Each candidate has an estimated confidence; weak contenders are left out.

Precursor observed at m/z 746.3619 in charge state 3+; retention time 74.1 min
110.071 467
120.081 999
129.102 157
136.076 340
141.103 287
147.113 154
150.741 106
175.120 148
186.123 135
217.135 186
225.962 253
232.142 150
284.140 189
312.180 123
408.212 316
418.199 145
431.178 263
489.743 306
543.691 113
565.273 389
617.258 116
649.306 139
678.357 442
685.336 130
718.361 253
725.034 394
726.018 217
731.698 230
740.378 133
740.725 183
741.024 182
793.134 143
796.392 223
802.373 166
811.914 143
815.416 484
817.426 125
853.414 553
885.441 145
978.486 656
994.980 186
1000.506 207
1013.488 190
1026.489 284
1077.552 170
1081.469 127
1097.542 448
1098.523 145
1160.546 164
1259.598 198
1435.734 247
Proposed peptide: [Carbamidomethyl]-KPWM[Oxidation]WPNFVYHLFGEGR, probability 60% / K[Carbamidomethyl]PWM[Oxidation]WPNFVYHLFGEGR, probability 25%
The doubt is over which residue is modified.
Identified fragments (best match):
110.071 467 imm(H)
120.081 999 imm(F)
129.102 157 unassigned
136.076 340 imm(Y)
141.103 287 unassigned
147.113 154 unassigned
150.741 106 unassigned
175.120 148 y1+
186.123 135 b1+
217.135 186 unassigned
225.962 253 unassigned
232.142 150 y2+
284.140 189 internal PW
312.180 123 unassigned
408.212 316 y7++
418.199 145 y4+
431.178 263 internal PWM[Oxidation]
489.743 306 y8++
543.691 113 unassigned
565.273 389 y5+
617.258 116 internal PWM[Oxidation]W
649.306 139 unassigned
678.357 442 y6+
685.336 130 unassigned
718.361 253 y12++
725.034 394 precursor-CH4SO+++
726.018 217 unassigned
731.698 230 unassigned
740.378 133 unassigned
740.725 183 unassigned
741.024 182 unassigned
793.134 143 unassigned
796.392 223 unassigned
802.373 166 b5+
811.914 143 unassigned
815.416 484 y7+
817.426 125 unassigned
853.414 553 unassigned
885.441 145 unassigned
978.486 656 y8+
994.980 186 b15-NH3++
1000.506 207 unassigned
1013.488 190 unassigned
1026.489 284 y16++
1077.552 170 y9+
1081.469 127 unassigned
1097.542 448 unassigned
1098.523 145 unassigned
1160.546 164 b8+
1259.598 198 b9+
1435.734 247 y12+

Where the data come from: Sample source (organism): Scophthalmus maximus. Turbot were injected intraperitoneally with PBS, live Edwardsiella piscicida EIB202, or inactivated EIB202 to test how immune stimulation changes the liver lipid droplet proteome. Liver lipid droplets were isolated 48 hours after injection and analysed by label-free quantitative proteomics. Sample details: material: liver lipid droplets; time: 48 hours post-injection; treatment: PBS injection (control). Digestion of the proteins employed trypsin. Instrument: Q Exactive HF, HCD.